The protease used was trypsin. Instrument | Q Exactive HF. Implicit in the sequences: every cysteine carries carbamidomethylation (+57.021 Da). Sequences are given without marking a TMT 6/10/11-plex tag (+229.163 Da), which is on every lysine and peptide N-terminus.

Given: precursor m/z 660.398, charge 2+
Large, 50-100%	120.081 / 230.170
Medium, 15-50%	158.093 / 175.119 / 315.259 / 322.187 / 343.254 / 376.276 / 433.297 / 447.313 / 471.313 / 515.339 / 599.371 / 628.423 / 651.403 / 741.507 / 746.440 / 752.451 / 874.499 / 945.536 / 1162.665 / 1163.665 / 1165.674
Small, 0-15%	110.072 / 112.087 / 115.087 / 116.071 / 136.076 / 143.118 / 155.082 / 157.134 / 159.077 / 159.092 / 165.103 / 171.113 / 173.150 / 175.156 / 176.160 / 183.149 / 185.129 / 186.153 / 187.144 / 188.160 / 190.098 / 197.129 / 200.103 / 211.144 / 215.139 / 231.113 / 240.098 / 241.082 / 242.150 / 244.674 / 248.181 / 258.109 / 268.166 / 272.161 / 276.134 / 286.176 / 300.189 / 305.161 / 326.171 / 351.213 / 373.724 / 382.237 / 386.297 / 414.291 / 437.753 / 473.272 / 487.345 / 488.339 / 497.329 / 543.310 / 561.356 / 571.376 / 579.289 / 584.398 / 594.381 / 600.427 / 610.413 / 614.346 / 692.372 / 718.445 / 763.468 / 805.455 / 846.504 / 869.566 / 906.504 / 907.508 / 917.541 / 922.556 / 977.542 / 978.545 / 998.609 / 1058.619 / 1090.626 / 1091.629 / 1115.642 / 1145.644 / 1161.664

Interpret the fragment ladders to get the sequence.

The precursor appears at m/z 660.398 with charge 2+; its neutral mass is 1318.781 Da.

y series read C-terminus first; origin at water plus a proton (19.018):
y1 175.119: +156.101 = R
y2 322.187: +147.068 = F
y4 579.289: +257.102 = a gap that could be A + W, or C(+57.02) + P, or E + Q
y5 692.372: +113.083 = L/I
y6 805.455: +113.083 = L/I
y7 906.504: +101.049 = T
y8 977.542: +71.038 = A
Gap from the last y ion to MH+: 342.25 = L/I with the terminal +229.16

b ladder from the N-terminus, baseline proton = 1.007:
b1 343.254: +342.247 = L/I with the terminal +229.16
b2 414.291: +71.037 = A
b3 515.339: +101.048 = T
b4 628.423: +113.084 = L/I
b5 741.507: +113.084 = L/I
b6 869.566: +128.059 = Q
b7 998.609: +129.043 = E
Subtracting water and the last b ion from MH+: 303.17 = a gap that could be F + R

The sequence assigned to this spectrum is LATLLQEFR, and its computed mass is 1318.781 Da. The masses do not tell L from I, so that choice is not read from the ladders.

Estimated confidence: secure
Peak identities: 112.087 R-NH3 immonium, 120.081 F immonium, 158.093 y1-NH3, 175.119 y1, 230.170 cleaved tag, 268.166 ATL-H2O internal, 286.176 ATL internal, 305.161 y2-NH3, 315.259 a1, 322.187 y2, 343.254 b1, 386.297 a2, 414.291 b2, 487.345 a3, 497.329 b3-H2O, 515.339 b3, 579.289 y4, 600.427 a4, 610.413 b4-H2O, 628.423 b4, 692.372 y5, 741.507 b5, 805.455 y6, 869.566 b6, 906.504 y7, 907.508 y7 M+1, 977.542 y8, 978.545 y8 M+1, 998.609 b7
Looks chimeric with: LQQFQALGITGFAK, charge 3, m/z 660.73; its peaks: 376.276 y1, 447.313 y2, 471.313 b2, 594.381 y3, 599.371 b3, 651.403 y4, 746.440 b4, 752.451 y5, 874.499 b5, 922.556 y7, 945.536 b6, 1058.619 b7, 1115.642 b8